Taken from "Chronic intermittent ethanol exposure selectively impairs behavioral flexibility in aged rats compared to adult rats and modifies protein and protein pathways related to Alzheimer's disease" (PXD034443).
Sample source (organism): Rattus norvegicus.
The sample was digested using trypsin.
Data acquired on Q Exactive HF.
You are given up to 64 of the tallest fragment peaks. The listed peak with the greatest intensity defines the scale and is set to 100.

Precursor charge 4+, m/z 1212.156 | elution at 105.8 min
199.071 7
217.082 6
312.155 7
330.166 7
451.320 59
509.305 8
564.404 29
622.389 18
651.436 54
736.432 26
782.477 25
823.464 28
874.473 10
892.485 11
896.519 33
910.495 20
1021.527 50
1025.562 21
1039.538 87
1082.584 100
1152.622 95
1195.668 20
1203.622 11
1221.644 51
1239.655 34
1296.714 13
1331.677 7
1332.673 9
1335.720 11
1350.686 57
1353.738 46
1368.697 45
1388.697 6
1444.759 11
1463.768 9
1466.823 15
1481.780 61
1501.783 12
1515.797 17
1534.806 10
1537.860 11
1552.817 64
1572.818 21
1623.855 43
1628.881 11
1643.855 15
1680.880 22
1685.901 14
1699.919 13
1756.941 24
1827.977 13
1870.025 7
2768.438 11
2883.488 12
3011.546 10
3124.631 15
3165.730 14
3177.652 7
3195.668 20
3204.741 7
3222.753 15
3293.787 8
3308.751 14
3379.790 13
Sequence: (+304.21)-GFLNSSELSELAAGPDGEGSLK(+304.21)DQLALAIGTLGENMSLK(+304.21) 99%
Modifications: a TMTpro tag on the N-terminus, a TMTpro tag on K22 and a TMTpro tag on K39 | Formula: C193[13C]21H353N47[15N]6O70S | Cleavages seen: 30 of 38 | From protein: Elongation factor Ts, mitochondrial (Tsfm, Q9QYU2) | Protein positions: 161-199 | Precursor neutral mass: 4844.595 Da
What each peak is: internal SE-H2O = 199.071 | internal SE = 217.082 | internal SEL-H2O = 312.155 | internal SEL = 330.166 | y1 = 451.320 | b2 = 509.305 | y2 = 564.404 | b3 = 622.389 | y3 = 651.436 | b4 = 736.432 | y4 = 782.477 | b5 = 823.464 | b6-H2O = 892.485 | y5 = 896.519 | b6 = 910.495 | b7-H2O = 1021.527 | y6 = 1025.562 | b7 = 1039.538 | y7 = 1082.584 | b8 = 1152.622 | y8 = 1195.668 | b9-H2O = 1221.644 | b9 = 1239.655 | y9 = 1296.714 | y10-H2O = 1335.720 | b10-H2O = 1350.686 | y10 = 1353.738 | b10 = 1368.697 | b11-H2O = 1463.768 | y11 = 1466.823 | b11 = 1481.780 | b12-H2O = 1534.806 | y12 = 1537.860 | b12 = 1552.817 | b13 = 1623.855 | b14 = 1680.880 | b22 = 2768.438 | b23 = 2883.488 | b24 = 3011.546 | b25 = 3124.631 | y25 = 3165.730 | b26-H2O = 3177.652 | b26 = 3195.668 | y26-H2O = 3204.741 | y26 = 3222.753 | y27 = 3293.787 | b27 = 3308.751 | b28 = 3379.790